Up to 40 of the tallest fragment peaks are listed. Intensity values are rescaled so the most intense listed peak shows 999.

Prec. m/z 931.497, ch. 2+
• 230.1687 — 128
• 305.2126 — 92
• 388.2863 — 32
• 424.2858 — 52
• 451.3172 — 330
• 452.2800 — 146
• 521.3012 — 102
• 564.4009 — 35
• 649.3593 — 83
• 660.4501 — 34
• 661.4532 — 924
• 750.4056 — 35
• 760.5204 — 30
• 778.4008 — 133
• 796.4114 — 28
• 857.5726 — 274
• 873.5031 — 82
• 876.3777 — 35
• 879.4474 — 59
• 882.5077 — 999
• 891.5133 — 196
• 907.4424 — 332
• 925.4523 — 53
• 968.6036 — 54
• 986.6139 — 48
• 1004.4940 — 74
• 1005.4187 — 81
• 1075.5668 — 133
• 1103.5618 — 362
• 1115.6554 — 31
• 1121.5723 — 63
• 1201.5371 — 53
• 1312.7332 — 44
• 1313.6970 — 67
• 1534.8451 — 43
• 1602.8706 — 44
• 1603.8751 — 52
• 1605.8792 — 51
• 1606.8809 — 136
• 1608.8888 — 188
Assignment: (tmtpro)-FS(ph)QEEPVPLK(tmtpro)
Probability: 0.98
Could also be: nothing close
Mods: a TMTpro tag on the N-terminus, phosphorylation on S2 and a TMTpro tag on K10 | Calculated monoisotopic mass: 1860.9884 Da | Bond coverage: 8 of 9 | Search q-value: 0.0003 | Residues whose order the peaks leave open: S2-Q3
Interpreted peaks: {"precursor-H3PO4++": 882.5077, "y3": 661.4532, "b7-H3PO4": 1103.5618, "b5-H3PO4": 907.4424, "y1": 451.3172, "y5": 857.5726, "b1": 452.2800, "b4-H3PO4": 778.4008, "b2-H3PO4": 521.3012, "tag ion": 305.2126, "b3-H3PO4": 649.3593, "b5": 1005.4187, "b6-H3PO4": 1004.4940, "b9-H3PO4": 1313.6970, "y6-H2O": 968.6036, "b7": 1201.5371, "a1": 424.2858, "y6": 986.6139, "y9-H3PO4": 1312.7332, "b4": 876.3777, "y2": 564.4009, "y7": 1115.6554, "y4": 760.5204}

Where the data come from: Sample details: fraction: 6. Protein cleavage by trypsin. The method of fragmentation was HCD.